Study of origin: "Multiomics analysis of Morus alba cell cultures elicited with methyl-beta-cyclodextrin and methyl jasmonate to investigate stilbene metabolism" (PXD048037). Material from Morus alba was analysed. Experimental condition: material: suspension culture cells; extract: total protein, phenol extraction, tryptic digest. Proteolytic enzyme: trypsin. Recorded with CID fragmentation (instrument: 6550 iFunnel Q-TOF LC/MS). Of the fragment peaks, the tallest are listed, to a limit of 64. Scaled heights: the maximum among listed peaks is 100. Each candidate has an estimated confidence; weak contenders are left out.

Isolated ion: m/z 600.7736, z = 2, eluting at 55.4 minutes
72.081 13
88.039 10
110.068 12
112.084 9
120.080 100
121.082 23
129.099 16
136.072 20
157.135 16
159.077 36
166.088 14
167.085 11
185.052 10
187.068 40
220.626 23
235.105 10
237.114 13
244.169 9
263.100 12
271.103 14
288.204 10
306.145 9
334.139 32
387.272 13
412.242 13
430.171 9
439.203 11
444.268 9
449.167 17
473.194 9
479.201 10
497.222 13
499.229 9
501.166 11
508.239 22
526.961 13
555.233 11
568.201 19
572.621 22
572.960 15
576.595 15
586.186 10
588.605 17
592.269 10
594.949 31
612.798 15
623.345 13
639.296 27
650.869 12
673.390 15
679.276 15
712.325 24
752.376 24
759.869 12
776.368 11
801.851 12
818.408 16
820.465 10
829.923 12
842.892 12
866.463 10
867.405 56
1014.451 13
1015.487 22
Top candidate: DAFDLYDVDK
Reliability: 0.90
Other contenders: none close
Monoisotopic mass: 1199.5346 Da
Bonds covered: 4 of 9
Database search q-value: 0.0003
Protein match: Putative calcium-binding protein CML27 (L484_017382, W9R519)
Position in protein: 99-108
Observed mass: 1199.533 Da
Annotated peaks:
y5: 639.30
y6: 752.38
y7: 867.41
b2: 187.07
b3: 334.14
b4: 449.17
y8-NH3++: 499.23
a1: 88.04
a2: 159.08
a3: 306.15
precursor-NH3++: 592.27
immonium V: 72.08
immonium F: 120.08
immonium F 13C: 121.08